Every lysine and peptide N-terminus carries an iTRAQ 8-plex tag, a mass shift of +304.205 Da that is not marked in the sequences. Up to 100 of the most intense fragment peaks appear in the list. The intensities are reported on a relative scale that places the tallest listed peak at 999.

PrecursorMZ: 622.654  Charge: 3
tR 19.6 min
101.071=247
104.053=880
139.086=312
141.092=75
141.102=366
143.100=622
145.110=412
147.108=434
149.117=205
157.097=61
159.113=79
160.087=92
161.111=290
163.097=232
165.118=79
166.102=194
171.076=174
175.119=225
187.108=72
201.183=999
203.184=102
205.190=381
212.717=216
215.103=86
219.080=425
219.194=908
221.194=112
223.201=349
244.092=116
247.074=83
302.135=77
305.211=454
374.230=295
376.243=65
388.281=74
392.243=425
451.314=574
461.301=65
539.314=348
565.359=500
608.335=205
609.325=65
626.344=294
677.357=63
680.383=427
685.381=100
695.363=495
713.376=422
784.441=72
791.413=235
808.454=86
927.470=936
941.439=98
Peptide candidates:
* SFSSVDMQDNK (prob. 0.99)
Chemical formula: C65[13C]14H128N20[15N]2O27S; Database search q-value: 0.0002; Source protein: Microtubule-associated protein 1Ab (A0A3Q1EYE7); Position in protein: 2647-2657; Taxon: Acanthochromis polyacanthus; Measured neutral mass: 1864.940 Da; Stretches of unproven order: V5-D6
Fragment matches: 451.314 y1+ | 565.359 y2+ | 680.383 y3+ | 808.454 y4+ | 392.243 b1+ | 539.314 b2+ | 626.344 b3+ | 713.376 b4+ | 927.470 b6+ | 791.413 y4-NH3+ | 608.335 b3-H2O+ | 695.363 b4-H2O+ | 685.381 a4+ | 302.135 SVD internal | 101.071 imm. Q | 104.053 imm. M | 305.211 tag ion

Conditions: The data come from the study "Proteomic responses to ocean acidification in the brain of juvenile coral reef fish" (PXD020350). Source organism: Acanthochromis polyacanthus. Recorded for this sample: material: whole brain; time: juvenile, 5 weeks old; extract: protein, tryptic peptides, SCX fractionated; mixed channels: control and elevated CO2 (short-term, long-term, inter-generational) for sensitive and tolerant parental phenotypes. Protein digestion was performed with trypsin. What were the spectra measured on? Q Exactive HF.